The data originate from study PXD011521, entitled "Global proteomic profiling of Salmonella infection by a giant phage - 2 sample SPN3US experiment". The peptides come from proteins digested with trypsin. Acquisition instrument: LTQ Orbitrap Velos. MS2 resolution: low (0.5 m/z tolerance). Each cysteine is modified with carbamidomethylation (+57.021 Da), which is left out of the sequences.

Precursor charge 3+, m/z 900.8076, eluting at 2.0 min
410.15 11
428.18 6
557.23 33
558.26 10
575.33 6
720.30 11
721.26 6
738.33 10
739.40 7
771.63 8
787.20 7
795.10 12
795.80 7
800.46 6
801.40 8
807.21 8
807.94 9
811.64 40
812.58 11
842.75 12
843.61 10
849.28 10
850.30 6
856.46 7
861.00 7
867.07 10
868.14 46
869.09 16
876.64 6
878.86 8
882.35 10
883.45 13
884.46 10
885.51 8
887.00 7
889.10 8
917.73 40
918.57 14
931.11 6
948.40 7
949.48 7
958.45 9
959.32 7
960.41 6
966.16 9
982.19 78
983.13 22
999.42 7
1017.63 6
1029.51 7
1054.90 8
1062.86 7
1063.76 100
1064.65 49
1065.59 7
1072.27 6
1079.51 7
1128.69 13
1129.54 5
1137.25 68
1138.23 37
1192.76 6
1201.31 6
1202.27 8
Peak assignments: 410.15 (b4-H2O) | 428.18 (b4) | 557.23 (b5-H2O) | 575.33 (b5) | 720.30 (b6-H2O) | 738.33 (b6) | 800.46 (y7) | 801.40 (y22+++) | 811.64 (y16++) | 849.28 (b7-H2O) | 868.14 (y17++) | 883.45 (y8-H2O) | 917.73 (y18++) | 948.40 (b8-H2O) | 958.45 (y9) | 959.32 (y9 M+1) | 982.19 (y19++) | 1029.51 (y10) | 1063.76 (y20++) | 1079.51 (b9) | 1128.69 (y11) | 1129.54 (y11 M+1) | 1137.25 (y21++) | 1201.31 (y22++)
Proposed peptide: EGLQFYEVIPVALIVAGTQMATGHR
ID confidence: 90%
Formula: C122H194N32O35S | Theoretical neutral mass: 2699.4105 Da | Mass error: -3.5 ppm | Stretches of unproven order: E1-L3, P10-I14, G17-T18, Q19-R25